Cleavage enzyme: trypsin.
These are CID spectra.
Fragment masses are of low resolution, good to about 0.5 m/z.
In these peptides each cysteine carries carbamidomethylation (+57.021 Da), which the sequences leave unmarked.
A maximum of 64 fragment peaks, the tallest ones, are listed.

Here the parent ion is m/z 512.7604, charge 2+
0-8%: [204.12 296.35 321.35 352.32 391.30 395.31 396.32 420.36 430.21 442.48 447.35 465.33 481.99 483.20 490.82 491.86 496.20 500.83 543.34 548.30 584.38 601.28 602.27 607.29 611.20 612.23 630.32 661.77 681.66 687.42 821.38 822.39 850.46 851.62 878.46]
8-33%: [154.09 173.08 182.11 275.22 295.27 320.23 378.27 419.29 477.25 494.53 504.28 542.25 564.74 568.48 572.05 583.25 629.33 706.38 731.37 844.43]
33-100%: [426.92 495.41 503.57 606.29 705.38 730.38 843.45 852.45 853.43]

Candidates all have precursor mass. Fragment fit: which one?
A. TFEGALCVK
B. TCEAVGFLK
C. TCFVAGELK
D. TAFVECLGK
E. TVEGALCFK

Choose D, TAFVECLGK.

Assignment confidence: near certain
Fragment assignments:
y2 +GK	204.12
y4 +CL	477.25
y5 +E	606.29
y6 +V	705.38
y7 +F	852.45
y7(2+)	426.92
b2 +TA	173.08
b3 +F	320.23
b4 +V	419.29
b5 +E	548.30
b7 +CL	821.38
b8 +G	878.46
y6-18	687.42
a4	391.30
a8	850.46
precursor-18(2+)	503.57
b4+i	420.36
y5+i	607.29
y6+i	706.38
b7+i	822.39
y7+i	853.43